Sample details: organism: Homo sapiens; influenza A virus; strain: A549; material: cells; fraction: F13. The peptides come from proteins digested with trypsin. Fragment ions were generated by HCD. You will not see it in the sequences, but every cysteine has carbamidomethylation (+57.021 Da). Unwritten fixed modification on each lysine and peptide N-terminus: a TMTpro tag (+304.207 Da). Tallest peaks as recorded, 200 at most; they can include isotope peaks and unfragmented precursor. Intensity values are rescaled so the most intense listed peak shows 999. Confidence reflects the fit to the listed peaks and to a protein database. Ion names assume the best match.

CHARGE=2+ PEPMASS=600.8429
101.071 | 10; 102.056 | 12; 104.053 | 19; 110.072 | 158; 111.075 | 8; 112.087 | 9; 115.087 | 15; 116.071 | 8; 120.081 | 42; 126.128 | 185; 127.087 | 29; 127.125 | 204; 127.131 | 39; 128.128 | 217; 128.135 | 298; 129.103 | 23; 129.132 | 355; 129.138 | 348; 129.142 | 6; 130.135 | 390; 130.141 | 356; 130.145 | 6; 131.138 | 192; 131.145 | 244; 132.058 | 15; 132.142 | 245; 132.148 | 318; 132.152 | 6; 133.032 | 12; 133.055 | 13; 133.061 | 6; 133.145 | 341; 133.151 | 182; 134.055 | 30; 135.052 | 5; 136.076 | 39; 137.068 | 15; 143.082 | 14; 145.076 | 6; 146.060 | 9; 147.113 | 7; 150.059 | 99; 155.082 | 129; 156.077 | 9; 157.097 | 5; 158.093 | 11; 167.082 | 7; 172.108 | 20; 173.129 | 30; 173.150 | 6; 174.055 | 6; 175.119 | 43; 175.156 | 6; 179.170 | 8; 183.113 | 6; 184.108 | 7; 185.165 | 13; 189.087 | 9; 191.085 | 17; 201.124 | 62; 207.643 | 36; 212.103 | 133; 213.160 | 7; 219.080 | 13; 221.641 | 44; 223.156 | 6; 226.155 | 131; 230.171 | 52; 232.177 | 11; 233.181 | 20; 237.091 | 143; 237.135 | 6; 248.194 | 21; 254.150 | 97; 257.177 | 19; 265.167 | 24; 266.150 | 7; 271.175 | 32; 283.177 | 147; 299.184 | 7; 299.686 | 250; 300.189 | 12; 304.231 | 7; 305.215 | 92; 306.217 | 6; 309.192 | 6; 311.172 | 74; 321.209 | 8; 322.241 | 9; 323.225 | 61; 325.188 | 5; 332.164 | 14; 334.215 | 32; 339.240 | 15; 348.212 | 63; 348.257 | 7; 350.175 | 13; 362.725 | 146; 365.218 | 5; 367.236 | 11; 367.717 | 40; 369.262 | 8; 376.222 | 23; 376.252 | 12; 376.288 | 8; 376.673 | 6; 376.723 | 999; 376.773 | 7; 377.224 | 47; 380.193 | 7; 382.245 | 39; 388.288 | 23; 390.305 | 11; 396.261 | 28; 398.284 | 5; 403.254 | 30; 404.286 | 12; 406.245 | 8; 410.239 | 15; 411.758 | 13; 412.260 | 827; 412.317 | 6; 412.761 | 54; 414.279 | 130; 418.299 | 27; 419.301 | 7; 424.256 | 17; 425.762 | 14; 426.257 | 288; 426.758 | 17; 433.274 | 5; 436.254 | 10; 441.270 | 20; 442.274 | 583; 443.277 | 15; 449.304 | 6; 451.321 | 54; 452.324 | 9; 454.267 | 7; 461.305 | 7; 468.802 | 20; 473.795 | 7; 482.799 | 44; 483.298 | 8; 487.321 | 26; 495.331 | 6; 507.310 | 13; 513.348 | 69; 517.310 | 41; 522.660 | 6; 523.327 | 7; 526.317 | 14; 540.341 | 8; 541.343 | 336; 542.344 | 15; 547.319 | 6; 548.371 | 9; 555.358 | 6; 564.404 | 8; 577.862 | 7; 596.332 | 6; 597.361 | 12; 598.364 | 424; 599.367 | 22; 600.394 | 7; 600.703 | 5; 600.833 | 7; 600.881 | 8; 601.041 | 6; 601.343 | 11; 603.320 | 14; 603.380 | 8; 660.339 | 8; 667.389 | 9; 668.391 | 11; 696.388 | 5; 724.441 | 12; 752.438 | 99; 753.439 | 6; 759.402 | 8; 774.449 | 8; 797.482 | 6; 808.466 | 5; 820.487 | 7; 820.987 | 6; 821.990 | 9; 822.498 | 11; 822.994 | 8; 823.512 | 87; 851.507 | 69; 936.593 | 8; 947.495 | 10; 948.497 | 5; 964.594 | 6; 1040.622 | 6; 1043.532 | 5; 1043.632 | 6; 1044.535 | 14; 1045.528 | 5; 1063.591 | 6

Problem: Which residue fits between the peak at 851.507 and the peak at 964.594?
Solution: Observed difference: 113.087. Matching residue: leucine or isoleucine (L/I). Residue mass: 113.084.

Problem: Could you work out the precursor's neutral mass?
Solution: 1199.671 Da, i.e. (m/z − 1.00728) × 2.

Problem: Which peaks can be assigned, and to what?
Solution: 150.06 y1 +M, 237.09 y2 +S, 350.18 y3 +L, 603.32 y6 +PGV, 660.34 y7 +G, 759.40 y8 +V, 442.27 b1 +H, 541.34 b2 +V, 598.36 b3 +G, 348.21 b4(2+) +P, 752.44 b5 +G, 376.72 b5(2+), 851.51 b6 +V, 426.26 b6(2+), 964.59 b7 +L, 482.80 b7(2+), 526.32 b8(2+) +S, 219.08 y2-18, 332.16 y3-18, 523.33 b2-18, 367.72 b5-18(2+), 473.80 b7-18(2+), 517.31 b8-18(2+), 414.28 a1, 513.35 a2, 724.44 a5, 823.51 a6, 936.59 a7, 127.09 int. GP-28, 129.10 int. VG-28, 155.08 int. GP, 157.10 int. VG, 173.13 int. LS-28, 183.11 int. LS-18, 185.17 int. VL-28, 201.12 int. LS, 212.10 int. GPG, 213.16 int. VL, 254.15 int. VGP, 311.17 int. VGPG, 367.24 int. PGVL, 454.27 int. PGVLS, 104.05 Imm-M, 110.07 Imm-H, 305.22 intact tag, 126.13 reporter ion, 127.13 reporter ion, 127.13 reporter ion, 128.13 reporter ion, 128.14 reporter ion, 129.13 reporter ion, 129.14 reporter ion, 129.14 reporter ion, 130.14 reporter ion, 130.14 reporter ion, 130.15 reporter ion, 131.14 reporter ion, 131.15 reporter ion, 132.14 reporter ion, 132.15 reporter ion, 132.15 reporter ion, 133.15 reporter ion, 133.15 reporter ion, 111.08 Imm-H 13C, 306.22 intact tag 13C, 377.22 b5(2+) 13C, 426.76 b6(2+) 13C, 443.28 b1 13C, 483.30 b7(2+) 13C, 542.34 b2 13C, 599.37 b3 13C, 753.44 b5 13C

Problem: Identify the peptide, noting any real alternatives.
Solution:
#1 HVGPGVLSM - 99%

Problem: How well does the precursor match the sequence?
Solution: Compared with the calculated m/z (600.8401), the error amounts to +4.6 ppm.